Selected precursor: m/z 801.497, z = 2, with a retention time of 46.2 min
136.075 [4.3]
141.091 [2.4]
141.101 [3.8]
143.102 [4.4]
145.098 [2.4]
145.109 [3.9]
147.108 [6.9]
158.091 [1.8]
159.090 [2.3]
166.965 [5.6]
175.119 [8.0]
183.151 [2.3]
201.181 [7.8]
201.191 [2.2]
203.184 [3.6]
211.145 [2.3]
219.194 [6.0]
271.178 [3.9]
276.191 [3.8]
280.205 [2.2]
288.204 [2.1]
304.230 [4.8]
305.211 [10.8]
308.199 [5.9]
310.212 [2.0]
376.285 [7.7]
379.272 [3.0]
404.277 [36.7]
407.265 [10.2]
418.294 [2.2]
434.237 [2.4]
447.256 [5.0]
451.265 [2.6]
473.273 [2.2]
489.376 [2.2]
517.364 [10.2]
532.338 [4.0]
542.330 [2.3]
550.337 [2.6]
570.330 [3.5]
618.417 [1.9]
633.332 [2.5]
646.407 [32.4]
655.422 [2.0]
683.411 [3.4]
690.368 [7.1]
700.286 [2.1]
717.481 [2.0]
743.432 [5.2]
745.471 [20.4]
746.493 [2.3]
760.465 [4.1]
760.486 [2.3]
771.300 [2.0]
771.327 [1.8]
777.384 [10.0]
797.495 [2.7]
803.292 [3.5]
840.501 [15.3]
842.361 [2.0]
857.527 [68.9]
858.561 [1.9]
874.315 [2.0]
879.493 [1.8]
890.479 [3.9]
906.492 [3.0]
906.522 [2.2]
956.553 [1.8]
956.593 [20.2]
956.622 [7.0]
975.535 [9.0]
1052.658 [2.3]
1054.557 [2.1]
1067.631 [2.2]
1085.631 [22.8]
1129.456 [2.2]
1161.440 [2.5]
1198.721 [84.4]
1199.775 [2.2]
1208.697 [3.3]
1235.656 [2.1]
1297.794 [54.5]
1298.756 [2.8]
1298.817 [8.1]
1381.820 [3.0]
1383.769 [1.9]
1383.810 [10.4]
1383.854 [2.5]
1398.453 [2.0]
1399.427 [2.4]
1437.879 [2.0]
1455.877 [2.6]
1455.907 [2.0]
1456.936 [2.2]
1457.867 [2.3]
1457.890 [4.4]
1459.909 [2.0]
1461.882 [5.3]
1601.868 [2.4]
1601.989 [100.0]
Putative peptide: (itraq8)-VLEVPPIVYLR
Probability: 0.99
Calculated monoisotopic mass: 1600.9859 Da | Cleavages seen: 9 of 10 | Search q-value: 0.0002 | From protein: Cytosolic acyl coenzyme A thioester hydrolase (Acot7, Q91V12) | Organism: Mus musculus | Order not fixed by the main ion series: P6-I7
Fragment assignments: {"y(1)": 175.119, "y(2)": 288.204, "y(3)": 451.265, "y(4)": 550.337, "y(6)": 760.465, "y(7)": 857.527, "y(8)": 956.593, "y(9)": 1085.631, "y(10)": 1198.721, "b(1)": 404.277, "b(2)": 517.364, "b(3)": 646.407, "b(4)": 745.471, "b(7)": 1052.658, "y(1)-NH3": 158.091, "y(2)-NH3": 271.178, "y(3)-NH3": 434.237, "y(6)-NH3": 743.432, "y(7)-NH3": 840.501, "y(9)-H2O": 1067.631, "a(1)": 376.285, "a(2)": 489.376, "a(3)": 618.417, "a(4)": 717.481, "p": 1601.989, "internal PI-CO": 183.151, "internal PI": 211.145, "internal PIV": 310.212, "internal VPPI": 407.265, "internal PIVY": 473.273, "internal PPIVY": 570.330, "internal PPIVYL": 683.411, "Imm-Y": 136.075, "intact tag": 305.211}

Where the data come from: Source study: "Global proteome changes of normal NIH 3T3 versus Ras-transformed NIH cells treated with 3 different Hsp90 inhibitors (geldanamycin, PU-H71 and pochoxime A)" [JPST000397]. The sample was prepared from Mus musculus. The proteins underwent trypsin digestion. The mass spectrometer was TripleTOF 5600.